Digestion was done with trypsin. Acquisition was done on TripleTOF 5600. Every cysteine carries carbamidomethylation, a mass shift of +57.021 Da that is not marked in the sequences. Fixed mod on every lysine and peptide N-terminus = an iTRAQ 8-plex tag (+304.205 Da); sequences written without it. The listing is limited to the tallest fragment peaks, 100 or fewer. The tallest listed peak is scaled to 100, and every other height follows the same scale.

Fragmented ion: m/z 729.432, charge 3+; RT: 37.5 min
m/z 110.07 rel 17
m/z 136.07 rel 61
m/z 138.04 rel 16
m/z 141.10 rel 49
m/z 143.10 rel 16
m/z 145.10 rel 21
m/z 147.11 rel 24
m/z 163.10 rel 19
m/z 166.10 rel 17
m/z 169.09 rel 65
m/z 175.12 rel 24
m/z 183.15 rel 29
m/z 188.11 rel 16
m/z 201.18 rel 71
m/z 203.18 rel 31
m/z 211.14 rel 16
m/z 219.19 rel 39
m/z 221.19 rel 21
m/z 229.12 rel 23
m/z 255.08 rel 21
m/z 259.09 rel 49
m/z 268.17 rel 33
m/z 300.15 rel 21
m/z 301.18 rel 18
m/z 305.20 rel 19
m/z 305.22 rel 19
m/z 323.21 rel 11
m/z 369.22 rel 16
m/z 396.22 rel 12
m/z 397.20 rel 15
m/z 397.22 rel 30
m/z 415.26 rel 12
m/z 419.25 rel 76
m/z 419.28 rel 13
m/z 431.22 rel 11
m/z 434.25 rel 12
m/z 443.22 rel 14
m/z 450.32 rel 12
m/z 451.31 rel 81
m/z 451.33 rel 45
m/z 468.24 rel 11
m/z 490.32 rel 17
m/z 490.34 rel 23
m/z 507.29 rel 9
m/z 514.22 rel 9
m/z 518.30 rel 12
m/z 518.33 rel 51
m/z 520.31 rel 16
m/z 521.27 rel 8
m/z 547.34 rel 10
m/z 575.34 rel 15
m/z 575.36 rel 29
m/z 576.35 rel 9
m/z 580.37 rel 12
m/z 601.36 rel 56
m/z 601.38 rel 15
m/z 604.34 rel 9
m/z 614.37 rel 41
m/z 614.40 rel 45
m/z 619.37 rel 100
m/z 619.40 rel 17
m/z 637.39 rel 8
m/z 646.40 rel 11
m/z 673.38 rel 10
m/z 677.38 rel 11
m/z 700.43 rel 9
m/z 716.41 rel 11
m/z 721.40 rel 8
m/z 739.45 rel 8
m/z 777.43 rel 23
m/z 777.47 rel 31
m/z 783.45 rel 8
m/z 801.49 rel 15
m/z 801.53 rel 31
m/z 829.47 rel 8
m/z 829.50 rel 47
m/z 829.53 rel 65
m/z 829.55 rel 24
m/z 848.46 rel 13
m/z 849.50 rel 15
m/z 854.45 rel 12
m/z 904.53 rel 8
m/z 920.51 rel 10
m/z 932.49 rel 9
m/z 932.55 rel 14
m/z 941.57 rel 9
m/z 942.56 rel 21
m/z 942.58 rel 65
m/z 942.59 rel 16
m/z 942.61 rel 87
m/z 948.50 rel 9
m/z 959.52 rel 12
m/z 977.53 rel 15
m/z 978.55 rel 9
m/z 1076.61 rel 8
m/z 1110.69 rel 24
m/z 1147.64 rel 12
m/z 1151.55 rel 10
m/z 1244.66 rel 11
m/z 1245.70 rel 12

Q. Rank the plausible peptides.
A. NVTPILPAVEAYYK (99%)

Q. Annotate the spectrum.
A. 136.07 [imm. Y]; 268.17 [int. PAV]; 300.15 [int. AVE]; 419.25 [b_1]; 451.31 [y_1]; 468.24 [int. PAVEA]; 490.34 [a_2]; 518.33 [b_2]; 601.36 [b_3-H2O]; 614.37 [y_2]; 619.37 [b_3]; 829.50 [b_5]; 942.59 [b_6]; 959.52 [y_5-H2O]; 977.53 [y_5]; 1076.61 [y_6]; 1110.69 [b_8]; 1147.64 [y_7]; 1244.66 [y_8]

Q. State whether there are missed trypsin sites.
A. None present.

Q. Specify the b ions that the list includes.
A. b1, b2, b3, b5, b6 and b8.